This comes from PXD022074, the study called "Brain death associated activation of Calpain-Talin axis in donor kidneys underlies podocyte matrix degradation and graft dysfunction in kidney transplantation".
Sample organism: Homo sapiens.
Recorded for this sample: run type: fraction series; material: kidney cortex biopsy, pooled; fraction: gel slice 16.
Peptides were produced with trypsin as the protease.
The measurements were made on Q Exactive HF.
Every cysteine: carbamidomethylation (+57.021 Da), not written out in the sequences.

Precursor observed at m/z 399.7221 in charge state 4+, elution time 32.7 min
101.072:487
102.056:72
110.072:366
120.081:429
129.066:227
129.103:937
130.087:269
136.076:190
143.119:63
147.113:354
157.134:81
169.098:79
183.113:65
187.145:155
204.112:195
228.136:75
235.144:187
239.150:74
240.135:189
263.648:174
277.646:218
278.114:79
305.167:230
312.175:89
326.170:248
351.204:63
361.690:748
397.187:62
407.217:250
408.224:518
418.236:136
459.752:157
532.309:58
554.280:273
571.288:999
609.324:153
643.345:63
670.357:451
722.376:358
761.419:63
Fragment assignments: y1 +K = 147.11 | y4 +EQK = 532.31 | y6 +TQ = 761.42 | b3 +(+42.01)-AHR = 407.22 | b3++ = 204.11 | b4 +F = 554.28 | b4++ = 277.65 | b5++ +P = 326.17 | b6 +A = 722.38 | b6++ = 361.69 | b7++ +L = 418.24 | y1-H2O = 129.10 | y1-NH3 = 130.09 | y5-NH3 = 643.35 | b8-H2O++ = 459.75 | internal-PA = 169.10 | immonium Q = 101.07 | immonium E = 102.06 | immonium H = 110.07 | immonium F = 120.08
Interpretation: (+42.01)-AHRFPALTQEQKK [99%]
PTMs: acetylation on the N-terminus | Molecular formula: C71H114N22O20 | Monoisotopic mass: 1594.8580 Da | Backbone bonds with an ion: 7 of 12 | Measured neutral mass: 1594.859 Da | Order not fixed by the main ion series: A1-R3, T8-Q9, E10-K12